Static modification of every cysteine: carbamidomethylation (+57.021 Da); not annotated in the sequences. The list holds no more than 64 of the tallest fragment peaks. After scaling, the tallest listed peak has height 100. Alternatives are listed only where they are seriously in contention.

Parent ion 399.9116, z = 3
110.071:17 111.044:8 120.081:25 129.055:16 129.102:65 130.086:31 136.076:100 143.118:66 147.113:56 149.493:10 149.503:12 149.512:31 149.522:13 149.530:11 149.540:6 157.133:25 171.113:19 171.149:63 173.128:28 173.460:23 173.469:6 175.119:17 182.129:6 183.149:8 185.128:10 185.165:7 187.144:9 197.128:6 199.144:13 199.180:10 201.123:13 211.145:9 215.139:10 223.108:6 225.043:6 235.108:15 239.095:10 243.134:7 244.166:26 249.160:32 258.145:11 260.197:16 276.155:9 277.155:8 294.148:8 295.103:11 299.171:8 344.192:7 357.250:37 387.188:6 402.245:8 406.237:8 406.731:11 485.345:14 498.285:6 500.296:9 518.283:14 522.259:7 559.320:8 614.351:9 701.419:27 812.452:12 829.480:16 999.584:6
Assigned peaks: y1 147.113 | y2 260.197 | y3 357.250 | y4 485.345 | y6 701.419 | y7 829.480 | y9 999.584 | y9^2 500.296 | b2 199.144 | y1-H2O 129.102 | y1-NH3 130.086 | y7-NH3 812.452 | y7-H2O^2 406.237 | y7-NH3^2 406.731 | a2 171.149 | internal-GLQ 299.171
Sequences that fit: {"VVGLQTDKPLK": "near certain"}
Elemental formula: C54H96N14O16
Theoretical neutral mass: 1196.7129 Da
Explained intensity: 35%
Observed mass: 1196.713 Da
Order taken from the database: G3-L4, T6-D7

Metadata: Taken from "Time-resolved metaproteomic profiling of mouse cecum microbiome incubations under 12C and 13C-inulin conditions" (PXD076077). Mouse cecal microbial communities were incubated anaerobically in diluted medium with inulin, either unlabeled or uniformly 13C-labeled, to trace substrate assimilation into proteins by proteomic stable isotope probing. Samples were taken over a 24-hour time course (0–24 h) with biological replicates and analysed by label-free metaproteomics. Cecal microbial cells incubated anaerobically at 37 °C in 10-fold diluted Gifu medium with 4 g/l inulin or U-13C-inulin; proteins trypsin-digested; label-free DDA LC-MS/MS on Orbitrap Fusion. Proteolytic enzyme: trypsin. The measurements used Orbitrap Fusion as the mass spectrometer and HCD for fragmentation.